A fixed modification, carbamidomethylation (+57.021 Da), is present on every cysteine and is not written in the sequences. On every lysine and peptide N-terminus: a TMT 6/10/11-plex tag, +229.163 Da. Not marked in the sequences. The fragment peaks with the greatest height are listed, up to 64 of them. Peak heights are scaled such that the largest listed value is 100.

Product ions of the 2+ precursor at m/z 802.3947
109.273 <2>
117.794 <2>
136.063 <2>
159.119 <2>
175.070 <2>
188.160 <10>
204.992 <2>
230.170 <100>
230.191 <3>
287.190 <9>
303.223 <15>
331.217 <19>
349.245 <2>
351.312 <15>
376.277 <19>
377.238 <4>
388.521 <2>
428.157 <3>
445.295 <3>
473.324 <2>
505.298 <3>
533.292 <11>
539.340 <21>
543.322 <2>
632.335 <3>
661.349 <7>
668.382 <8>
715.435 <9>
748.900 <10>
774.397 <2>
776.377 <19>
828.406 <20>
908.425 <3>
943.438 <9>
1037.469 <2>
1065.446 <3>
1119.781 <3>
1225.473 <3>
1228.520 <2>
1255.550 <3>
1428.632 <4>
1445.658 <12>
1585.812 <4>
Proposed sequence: TW(+15.99)QDCEYK - 0.90
Modified residues: oxidation on W2
Formula: C65[13C]8H108N14[15N]2O22S
Share of listed intensity explained: 68%
Bond coverage: 7 of 7
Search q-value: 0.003
Protein match: Kininogen-1 (KNG1, P01042)
Taxon: Homo sapiens
Precursor neutral mass: 1602.775 Da
Stretches of unproven order: none
Matched peaks:
  230.170 whole tag
  303.223 a1
  331.217 b1
  376.277 y1
  505.298 a2
  533.292 b2
  539.340 y2
  661.349 b3
  668.382 y3
  776.377 b4
  828.406 y4
  943.438 y5
  1065.446 b6
  1228.520 b7
  1255.550 y7-H2O

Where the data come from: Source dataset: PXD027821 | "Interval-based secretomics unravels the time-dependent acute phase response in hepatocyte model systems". Derived from Homo sapiens. Experimental condition: material: secretome (cell culture supernatant). Proteins were proteolysed with trypsin. Data were collected on Q Exactive.